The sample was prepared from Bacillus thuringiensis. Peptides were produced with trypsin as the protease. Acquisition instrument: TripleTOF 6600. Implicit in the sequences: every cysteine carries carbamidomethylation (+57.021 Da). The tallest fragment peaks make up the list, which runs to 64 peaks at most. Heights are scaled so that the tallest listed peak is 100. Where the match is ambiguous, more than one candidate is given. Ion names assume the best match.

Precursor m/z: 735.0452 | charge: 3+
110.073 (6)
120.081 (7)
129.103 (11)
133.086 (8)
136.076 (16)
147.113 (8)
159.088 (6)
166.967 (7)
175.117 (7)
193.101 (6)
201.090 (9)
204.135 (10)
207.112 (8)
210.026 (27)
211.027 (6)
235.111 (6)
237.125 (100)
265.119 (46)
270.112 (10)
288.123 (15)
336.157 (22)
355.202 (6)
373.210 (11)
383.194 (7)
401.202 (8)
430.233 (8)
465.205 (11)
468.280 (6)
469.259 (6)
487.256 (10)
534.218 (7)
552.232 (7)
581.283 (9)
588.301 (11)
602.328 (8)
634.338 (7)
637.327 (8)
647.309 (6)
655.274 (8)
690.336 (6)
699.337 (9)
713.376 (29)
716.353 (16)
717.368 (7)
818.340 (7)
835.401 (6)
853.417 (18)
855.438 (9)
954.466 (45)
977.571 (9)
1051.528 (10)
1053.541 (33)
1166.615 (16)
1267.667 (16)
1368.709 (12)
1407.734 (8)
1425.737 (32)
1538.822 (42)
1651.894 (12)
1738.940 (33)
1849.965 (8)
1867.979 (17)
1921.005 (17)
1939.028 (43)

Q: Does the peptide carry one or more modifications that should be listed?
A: None to report.

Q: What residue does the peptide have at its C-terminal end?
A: K, that is, lysine.

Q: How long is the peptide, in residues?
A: Peptide length = 21 residues.

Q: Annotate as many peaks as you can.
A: 110.07 is imm. H, 129.10 is y1-H2O, 136.08 is imm. Y, 147.11 is y1, 201.09 is int AE, 204.14 is y2, 237.13 is a2, 265.12 is b2, 270.11 is int AES-H2O, 288.12 is int AES, 336.16 is b3, 373.21 is int LGTT, 401.20 is int AESI, 430.23 is y4, 465.21 is b4, 487.26 is y5, 534.22 is b5-H2O, 552.23 is b5, 588.30 is y6, 634.34 is y12++, 647.31 is b6-H2O, 699.34 is y7-NH3, 713.38 is y14++, 716.35 is y7, 835.40 is y8-H2O, 853.42 is y8, 954.47 is y9, 1053.54 is y10, 1166.62 is y11, 1267.67 is y12, 1368.71 is y13, 1407.73 is y14-H2O, 1425.74 is y14, 1538.82 is y15, 1651.89 is y16, 1738.94 is y17, 1849.97 is y18-H2O, 1867.98 is y18, 1921.01 is y19-H2O, 1939.03 is y19

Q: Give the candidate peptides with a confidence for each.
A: TYAESILGTTLVTHQTGPEGK (0.99)

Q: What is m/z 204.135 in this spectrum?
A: Ion: y2. m/z: 204.135. Corresponds to the last 2 residues (GK), charge 1+.

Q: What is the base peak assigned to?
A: m/z 237.125 represents a2, namely the first 2 residues (TY), charge 1+, minus CO.

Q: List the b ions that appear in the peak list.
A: b2, b3, b4 and b5.